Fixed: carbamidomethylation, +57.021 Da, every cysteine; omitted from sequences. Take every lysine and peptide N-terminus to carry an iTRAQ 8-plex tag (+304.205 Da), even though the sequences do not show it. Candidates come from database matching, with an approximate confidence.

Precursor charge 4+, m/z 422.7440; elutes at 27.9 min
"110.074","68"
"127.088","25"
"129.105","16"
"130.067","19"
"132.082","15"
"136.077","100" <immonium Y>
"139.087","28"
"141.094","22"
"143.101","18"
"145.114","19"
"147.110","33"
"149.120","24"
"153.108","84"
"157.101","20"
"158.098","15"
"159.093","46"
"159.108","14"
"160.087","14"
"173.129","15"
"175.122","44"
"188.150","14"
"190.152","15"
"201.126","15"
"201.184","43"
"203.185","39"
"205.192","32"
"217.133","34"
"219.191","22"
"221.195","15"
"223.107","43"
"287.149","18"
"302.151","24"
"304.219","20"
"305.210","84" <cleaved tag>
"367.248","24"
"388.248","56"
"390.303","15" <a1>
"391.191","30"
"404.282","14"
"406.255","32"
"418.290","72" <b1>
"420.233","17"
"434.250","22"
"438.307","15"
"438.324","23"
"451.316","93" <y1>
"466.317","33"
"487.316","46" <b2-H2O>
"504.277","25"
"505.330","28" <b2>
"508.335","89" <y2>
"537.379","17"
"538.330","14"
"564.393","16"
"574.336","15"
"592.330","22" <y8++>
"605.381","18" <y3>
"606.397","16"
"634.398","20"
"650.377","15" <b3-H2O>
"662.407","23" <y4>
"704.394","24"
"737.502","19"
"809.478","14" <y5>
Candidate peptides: {"ISYNPFGPGK": 0.99}
PTMs: only the fixed ones | Matched intensity: 32% | Organism: Felis catus | Order not fixed by the main ion series: Y3-P5

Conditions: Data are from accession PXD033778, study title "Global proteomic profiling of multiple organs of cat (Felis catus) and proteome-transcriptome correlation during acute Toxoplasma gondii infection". The sample under study is from Felis catus. Experimental condition: time: 7 days post-infection. Proteolysis: trypsin. MS instrument: TripleTOF 5600.